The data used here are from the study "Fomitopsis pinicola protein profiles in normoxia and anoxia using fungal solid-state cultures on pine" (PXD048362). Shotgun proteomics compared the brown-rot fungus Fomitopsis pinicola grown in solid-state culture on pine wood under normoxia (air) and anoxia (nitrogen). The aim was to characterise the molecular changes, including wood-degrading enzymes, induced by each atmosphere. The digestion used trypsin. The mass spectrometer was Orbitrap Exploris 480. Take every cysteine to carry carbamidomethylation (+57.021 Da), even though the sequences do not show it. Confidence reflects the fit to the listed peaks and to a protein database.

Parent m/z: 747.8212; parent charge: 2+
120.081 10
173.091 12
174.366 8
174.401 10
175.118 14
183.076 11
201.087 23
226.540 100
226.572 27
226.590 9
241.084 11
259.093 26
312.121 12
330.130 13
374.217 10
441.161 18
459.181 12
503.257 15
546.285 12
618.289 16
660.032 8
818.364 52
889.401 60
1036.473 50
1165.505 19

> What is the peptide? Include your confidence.
EAEEFAAEDEAQR
Estimated probability: 0.99

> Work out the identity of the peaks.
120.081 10 imm(F)
173.091 12 a2
174.366 8 ?
174.401 10 ?
175.118 14 y1
183.076 11 b2-H2O
201.087 23 b2
226.540 100 ?
226.572 27 ?
226.590 9 ?
241.084 11 internal EE-H2O
259.093 26 internal EE
312.121 12 b3-H2O
330.130 13 b3
374.217 10 y3
441.161 18 b4-H2O
459.181 12 b4
503.257 15 y4
546.285 12 ?
618.289 16 y5
660.032 8 ?
818.364 52 y7
889.401 60 y8
1036.473 50 y9
1165.505 19 y10

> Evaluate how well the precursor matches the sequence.
With a calculated m/z of 747.8208, the error comes to +0.5 ppm.

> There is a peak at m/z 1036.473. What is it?
m/z 1036.473, ion y9, the last 9 residues (FAAEDEAQR), charge 1+.

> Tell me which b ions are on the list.
b2, b3 and b4.